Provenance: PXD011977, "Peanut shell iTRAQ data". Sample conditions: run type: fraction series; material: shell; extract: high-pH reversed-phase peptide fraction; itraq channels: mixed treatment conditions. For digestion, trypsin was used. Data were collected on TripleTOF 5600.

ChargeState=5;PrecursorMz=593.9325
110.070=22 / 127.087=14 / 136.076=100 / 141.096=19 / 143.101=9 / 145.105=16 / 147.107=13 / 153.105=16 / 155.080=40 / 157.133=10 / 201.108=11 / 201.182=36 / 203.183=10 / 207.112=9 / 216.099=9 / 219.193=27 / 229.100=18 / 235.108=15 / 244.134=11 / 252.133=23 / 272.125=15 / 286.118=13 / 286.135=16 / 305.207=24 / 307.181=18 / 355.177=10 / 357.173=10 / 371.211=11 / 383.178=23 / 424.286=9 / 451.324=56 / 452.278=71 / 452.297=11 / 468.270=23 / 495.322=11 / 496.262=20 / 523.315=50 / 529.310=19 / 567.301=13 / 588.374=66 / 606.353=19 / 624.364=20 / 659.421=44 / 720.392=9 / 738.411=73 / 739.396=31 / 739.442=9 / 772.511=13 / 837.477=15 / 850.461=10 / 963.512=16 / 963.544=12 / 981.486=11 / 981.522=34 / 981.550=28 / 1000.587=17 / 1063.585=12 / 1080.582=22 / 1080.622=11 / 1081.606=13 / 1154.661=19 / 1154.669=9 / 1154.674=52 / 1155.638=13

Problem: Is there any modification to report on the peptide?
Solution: Yes. Reportable: an iTRAQ 8-plex tag on the N-terminus and an iTRAQ 8-plex tag on K23.

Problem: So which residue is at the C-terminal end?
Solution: K, lysine.

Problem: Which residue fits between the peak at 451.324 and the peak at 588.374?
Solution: The observed gap, 137.050, agrees with the residue mass of histidine (H), 137.059.

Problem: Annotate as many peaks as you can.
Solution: 451.32 is y1; 588.37 is y2; 659.42 is y3; 772.51 is y4; 1000.59 is y6; 529.31 is y7^2+; 1154.67 is y8; 452.28 is b1; 523.32 is b2; 624.36 is b3; 738.41 is b4; 837.48 is b5; 981.52 is b7; 1080.58 is b8; 606.35 is b3-H2O; 720.39 is b4-H2O; 963.51 is b7-H2O; 1063.59 is b8-NH3; 424.29 is a1; 495.32 is a2; 127.09 is int. PG-CO; 155.08 is int. PG; 207.11 is int. YA-CO; 216.10 is int. TN; 229.10 is int. PM; 235.11 is int. YA; 252.13 is int. PGP; 272.13 is int. GDV; 496.26 is int. PGPML; 110.07 is Imm-H; 136.08 is Imm-Y

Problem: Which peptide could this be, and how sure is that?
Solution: [+304.2054]-FATNVSGVYAIGDVIPGPMLAHK[+304.2054] (99%)

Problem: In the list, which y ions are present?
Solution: y1, y2, y3, y4, y6, y7 and y8.